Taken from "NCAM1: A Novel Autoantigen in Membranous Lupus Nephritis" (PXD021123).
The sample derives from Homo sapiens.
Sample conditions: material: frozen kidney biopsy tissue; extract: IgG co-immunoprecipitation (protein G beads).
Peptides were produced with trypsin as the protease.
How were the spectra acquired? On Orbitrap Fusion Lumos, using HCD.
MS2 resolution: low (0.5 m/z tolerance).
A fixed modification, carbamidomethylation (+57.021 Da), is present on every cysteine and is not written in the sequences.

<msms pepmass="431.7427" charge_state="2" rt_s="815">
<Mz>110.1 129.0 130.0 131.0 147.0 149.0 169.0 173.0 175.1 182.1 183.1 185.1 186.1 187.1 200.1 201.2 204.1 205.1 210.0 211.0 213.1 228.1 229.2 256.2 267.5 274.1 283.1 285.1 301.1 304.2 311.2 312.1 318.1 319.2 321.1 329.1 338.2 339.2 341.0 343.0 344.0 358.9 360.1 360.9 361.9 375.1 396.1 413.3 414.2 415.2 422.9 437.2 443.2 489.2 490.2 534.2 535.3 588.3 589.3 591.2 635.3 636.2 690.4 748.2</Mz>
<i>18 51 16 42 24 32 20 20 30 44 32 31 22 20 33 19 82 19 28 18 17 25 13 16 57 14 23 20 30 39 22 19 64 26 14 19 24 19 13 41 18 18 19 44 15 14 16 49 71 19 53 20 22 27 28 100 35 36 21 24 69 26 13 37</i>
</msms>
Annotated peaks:
175.1	y1 +R
338.2	y2 +Y
437.2	y3 +V
534.2	y4 +P
635.3	y5 +T
318.1	y5++
228.1	b2 +QV
329.1	b3 +T
321.1	y2-NH3
210.0	b2-H2O
311.2	b3-H2O
200.1	a2
301.1	a3
422.9	prec-H2O++
535.3	y4 iso1
636.2	y5 iso1
Plausible peptides:
1. QVTPVYR	0.98
Modifications: none
Formula: C39H63N11O11
Calculated monoisotopic mass: 861.4709 Da
Mass error: -0.0 ppm
Matched intensity: 31%
Source protein: Tubulointerstitial nephritis antigen-like (TINAGL1, Q9GZM7)
Observed mass: 861.471 Da